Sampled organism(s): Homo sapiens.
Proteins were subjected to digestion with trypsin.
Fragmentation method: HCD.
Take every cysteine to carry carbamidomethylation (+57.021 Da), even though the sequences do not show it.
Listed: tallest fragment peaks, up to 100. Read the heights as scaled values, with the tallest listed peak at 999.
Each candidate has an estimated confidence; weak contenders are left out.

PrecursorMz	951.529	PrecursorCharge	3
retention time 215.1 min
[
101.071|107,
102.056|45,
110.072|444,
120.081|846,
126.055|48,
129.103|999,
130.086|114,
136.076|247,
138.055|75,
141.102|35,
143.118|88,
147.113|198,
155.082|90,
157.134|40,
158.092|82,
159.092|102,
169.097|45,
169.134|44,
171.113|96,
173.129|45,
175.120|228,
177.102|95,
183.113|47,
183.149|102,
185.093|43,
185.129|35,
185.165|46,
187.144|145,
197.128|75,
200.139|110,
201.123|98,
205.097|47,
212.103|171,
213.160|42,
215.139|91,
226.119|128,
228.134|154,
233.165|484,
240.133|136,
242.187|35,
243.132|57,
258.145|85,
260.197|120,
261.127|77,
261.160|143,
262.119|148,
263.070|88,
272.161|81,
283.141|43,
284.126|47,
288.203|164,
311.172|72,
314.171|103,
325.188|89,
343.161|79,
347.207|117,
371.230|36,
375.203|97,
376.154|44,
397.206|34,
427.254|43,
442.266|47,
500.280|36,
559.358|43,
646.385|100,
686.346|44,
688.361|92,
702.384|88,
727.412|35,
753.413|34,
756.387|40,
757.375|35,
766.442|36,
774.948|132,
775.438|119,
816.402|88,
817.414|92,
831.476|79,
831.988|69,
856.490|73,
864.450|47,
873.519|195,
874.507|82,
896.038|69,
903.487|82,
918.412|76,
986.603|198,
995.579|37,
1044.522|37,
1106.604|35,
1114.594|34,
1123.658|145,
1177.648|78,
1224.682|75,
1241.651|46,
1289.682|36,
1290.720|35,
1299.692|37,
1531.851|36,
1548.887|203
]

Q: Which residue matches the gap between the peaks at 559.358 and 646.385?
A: Peak-to-peak difference 87.027; matches serine (S), residue mass 87.032.

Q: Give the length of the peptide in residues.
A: Residue count: 26.

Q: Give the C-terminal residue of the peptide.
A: K = lysine.

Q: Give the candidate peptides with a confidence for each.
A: IFGGLDM[Oxidation]LAEKLPNLTHLNLSGNKLK
Est. probability: 99%

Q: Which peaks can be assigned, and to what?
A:
129.10  y1-H2O
120.08  immonium F
233.17  a2
110.07  immonium H
1548.89  y14
147.11  y1
986.60  y9
873.52  y8
228.13  internal-GGL
262.12  internal-FGG
1123.66  y10
261.16  b2
240.13  internal-LSG-H2O
774.95  y14^2
260.20  y2
347.21  a4
130.09  y1-NH3
314.17  internal-LAE
646.39  y6
375.20  b4
325.19  internal-LPN
258.15  internal-LSG
343.16  internal-GGLD
856.49  y8-NH3
442.27  internal-LAEK
102.06  immonium E
376.15  internal-LDM[Oxidation]
559.36  y5
995.58  y18^2
371.23  y7-H2O^2
1531.85  y14-NH3
766.44  y14-NH3^2
242.19  y2-H2O

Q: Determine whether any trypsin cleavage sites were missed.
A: n = 2; after K11 and K24.